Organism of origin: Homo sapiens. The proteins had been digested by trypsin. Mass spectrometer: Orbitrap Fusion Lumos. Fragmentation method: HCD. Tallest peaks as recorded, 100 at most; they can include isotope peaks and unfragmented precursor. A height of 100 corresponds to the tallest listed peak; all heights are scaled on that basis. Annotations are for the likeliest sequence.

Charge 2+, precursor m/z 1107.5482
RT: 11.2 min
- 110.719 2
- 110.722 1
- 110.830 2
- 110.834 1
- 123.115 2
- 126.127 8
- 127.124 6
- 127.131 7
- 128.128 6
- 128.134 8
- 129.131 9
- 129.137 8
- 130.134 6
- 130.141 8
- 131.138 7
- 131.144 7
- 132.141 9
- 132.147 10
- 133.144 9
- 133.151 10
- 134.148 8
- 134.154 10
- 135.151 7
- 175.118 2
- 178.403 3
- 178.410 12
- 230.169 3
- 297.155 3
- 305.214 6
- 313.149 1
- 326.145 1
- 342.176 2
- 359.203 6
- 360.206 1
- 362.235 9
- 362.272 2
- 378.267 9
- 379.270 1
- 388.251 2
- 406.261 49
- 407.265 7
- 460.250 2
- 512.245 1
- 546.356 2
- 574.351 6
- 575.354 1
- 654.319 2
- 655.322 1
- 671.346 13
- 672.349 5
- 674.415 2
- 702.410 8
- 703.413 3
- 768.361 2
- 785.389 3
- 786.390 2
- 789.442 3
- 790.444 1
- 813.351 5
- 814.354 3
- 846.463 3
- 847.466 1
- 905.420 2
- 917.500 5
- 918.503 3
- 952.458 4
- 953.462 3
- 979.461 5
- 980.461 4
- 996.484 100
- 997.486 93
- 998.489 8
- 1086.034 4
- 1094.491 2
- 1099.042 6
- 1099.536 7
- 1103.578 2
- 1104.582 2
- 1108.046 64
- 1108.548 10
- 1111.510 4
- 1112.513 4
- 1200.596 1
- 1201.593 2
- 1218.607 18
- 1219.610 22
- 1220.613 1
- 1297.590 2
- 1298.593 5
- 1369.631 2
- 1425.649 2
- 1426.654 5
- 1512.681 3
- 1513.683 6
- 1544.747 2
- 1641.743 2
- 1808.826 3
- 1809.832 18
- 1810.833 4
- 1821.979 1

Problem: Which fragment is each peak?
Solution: 175.118 y1; 359.203 y3; 460.250 y4; 671.346 y6; 785.389 y7; 996.484 y9; 1111.510 y10; 1297.590 y11; 1425.649 y13; 1512.681 y14; 1808.826 y17; 406.261 b1; 574.351 b3; 702.410 b4; 789.442 b5; 846.463 b6; 917.500 b7; 1103.578 b8; 1218.607 b9; 342.176 y3-NH3; 654.319 y6-NH3; 768.361 y7-NH3; 979.461 y9-NH3; 1094.491 y10-NH3; 1200.596 b9-H2O; 378.267 a1; 546.356 a3; 674.415 a4; 297.155 internal-PAQ; 313.149 internal-PNT; 326.145 internal-PNN; 512.245 internal-PAQSGA; 305.214 intact tag; 126.127 reporter ion; 127.124 reporter ion; 127.131 reporter ion; 128.128 reporter ion; 128.134 reporter ion; 129.131 reporter ion; 129.137 reporter ion; 130.134 reporter ion; 130.141 reporter ion; 131.138 reporter ion; 131.144 reporter ion; 132.141 reporter ion; 132.147 reporter ion; 133.144 reporter ion; 133.151 reporter ion; 134.148 reporter ion; 134.154 reporter ion; 135.151 reporter ion; 360.206 y3 13C; 379.270 a1 13C; 407.265 b1 13C; 575.354 b3 13C; 655.322 y6-NH3 13C; 672.349 y6 13C; 703.413 b4 13C; 786.390 y7 13C; 790.444 b5 13C; 847.466 b6 13C; 918.503 b7 13C; 980.461 y9-NH3 13C; 997.486 y9 13C; 998.489 y9 13C2; 1104.582 b8 13C; 1112.513 y10 13C; 1201.593 b9-H2O 13C; 1219.610 b9 13C; 1220.613 b9 13C2

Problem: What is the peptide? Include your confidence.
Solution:
1. [TMTpro]-TPAQSGAWDPNNPNTPSR, 99%

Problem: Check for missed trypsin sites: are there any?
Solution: No missed cleavages.